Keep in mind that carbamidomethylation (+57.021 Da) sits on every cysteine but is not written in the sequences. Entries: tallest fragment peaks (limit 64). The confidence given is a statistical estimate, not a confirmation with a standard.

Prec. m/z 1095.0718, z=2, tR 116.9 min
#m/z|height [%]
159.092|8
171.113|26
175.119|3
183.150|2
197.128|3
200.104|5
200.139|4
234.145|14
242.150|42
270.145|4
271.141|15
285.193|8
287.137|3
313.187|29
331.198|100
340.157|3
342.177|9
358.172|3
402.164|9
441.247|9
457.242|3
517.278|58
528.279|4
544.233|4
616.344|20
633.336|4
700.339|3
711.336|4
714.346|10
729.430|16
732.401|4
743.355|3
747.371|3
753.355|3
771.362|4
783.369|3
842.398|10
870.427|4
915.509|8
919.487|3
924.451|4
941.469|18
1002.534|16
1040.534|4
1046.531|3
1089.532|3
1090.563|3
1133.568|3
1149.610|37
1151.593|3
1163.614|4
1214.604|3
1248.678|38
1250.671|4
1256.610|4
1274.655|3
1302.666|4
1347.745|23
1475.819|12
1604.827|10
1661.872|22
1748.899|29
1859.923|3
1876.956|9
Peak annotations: 234.145 (y2); 331.198 (y3); 517.278 (y4); 616.344 (y5); 729.430 (y6); 915.509 (y7); 1002.534 (y8); 1149.610 (y9); 1248.678 (y10); 1347.745 (y11); 1661.872 (y14); 1748.899 (y15); 1876.956 (y16); 171.113 (b2); 242.150 (b3); 313.187 (b4); 441.247 (b5); 528.279 (b6); 714.346 (b8); 842.398 (b9); 941.469 (b10); 1040.534 (b11); 1859.923 (y16-NH3); 924.451 (b10-NH3); 285.193 (a4); 200.104 (internal-AQ); 271.141 (internal-AAQ); 287.137 (internal-AQS); 358.172 (internal-AAQS); 402.164 (internal-QSGE); 159.092 (imm(W))
Likeliest peptide: AVAAQSGEQVVFSWIVWPSK, probability 0.99
Calculated mass: 2188.1317 Da; Precursor mass error: -1.2 ppm; Bond coverage: 16 of 19

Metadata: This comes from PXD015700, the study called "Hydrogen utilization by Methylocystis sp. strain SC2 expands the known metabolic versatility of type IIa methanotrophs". The sample originates from Methylocystis hydrogenophila. Recorded for this sample: strain: SC2; material: cells. Enzyme: trypsin. Recorded on Q Exactive.